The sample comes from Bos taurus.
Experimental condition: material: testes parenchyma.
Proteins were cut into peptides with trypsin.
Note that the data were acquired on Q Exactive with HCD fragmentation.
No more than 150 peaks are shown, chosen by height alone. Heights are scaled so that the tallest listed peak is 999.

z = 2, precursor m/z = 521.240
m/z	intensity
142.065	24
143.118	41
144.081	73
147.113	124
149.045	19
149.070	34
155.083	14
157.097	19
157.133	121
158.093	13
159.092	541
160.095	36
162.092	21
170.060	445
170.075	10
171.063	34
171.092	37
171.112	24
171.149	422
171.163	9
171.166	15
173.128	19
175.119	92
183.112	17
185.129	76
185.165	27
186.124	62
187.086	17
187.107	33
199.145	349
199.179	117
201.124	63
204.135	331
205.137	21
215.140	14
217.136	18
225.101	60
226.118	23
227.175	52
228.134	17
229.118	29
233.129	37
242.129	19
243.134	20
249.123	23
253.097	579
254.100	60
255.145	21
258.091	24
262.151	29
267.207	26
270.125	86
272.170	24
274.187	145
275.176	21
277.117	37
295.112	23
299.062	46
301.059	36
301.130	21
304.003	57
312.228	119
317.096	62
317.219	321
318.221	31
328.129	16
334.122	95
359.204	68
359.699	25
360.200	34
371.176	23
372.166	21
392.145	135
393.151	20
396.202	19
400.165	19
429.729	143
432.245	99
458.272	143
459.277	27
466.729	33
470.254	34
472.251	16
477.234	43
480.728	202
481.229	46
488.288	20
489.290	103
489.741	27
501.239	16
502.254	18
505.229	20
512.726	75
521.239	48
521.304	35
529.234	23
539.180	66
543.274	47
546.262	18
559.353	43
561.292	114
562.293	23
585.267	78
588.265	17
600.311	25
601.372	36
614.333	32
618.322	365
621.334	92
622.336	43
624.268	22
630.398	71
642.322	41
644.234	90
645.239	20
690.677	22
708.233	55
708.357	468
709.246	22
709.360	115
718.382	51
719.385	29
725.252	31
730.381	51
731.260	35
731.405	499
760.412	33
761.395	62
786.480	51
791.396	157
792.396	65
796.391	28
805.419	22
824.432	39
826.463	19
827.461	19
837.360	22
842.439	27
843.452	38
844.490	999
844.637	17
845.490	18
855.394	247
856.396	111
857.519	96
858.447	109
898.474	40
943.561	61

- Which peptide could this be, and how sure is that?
  1) WM(+15.99)FEDIGK | 99%

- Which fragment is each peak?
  {"147.11": "y1", "204.14": "y2", "317.22": "y3", "432.25": "y4", "561.29": "y5", "708.36": "y6", "855.39": "y7", "334.12": "b2", "186.12": "y2-H2O", "187.11": "y2-NH3", "543.27": "y5-H2O", "791.40": "y7-CH4SO", "270.13": "b2-CH4SO", "512.73": "parent-NH3 2+", "521.24": "parent 2+", "392.15": "FED internal", "505.23": "FEDI internal", "539.18": "M(+15.99)FED internal", "159.09": "immonium W", "160.10": "immonium W iso1", "205.14": "y2 iso1", "318.22": "y3 iso1", "393.15": "FED internal iso1", "562.29": "y5 iso1", "709.36": "y6 iso1", "792.40": "y7-CH4SO iso1", "856.40": "y7 iso1"}

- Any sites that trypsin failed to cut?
  It has none.

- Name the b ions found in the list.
  b2.

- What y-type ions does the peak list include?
  y1, y2, y3, y4, y5, y6 and y7.

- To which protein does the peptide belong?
  Probable cystatin-15 (Q2NKZ5), residues 21 to 28; it is shared, with other genes numbering 1.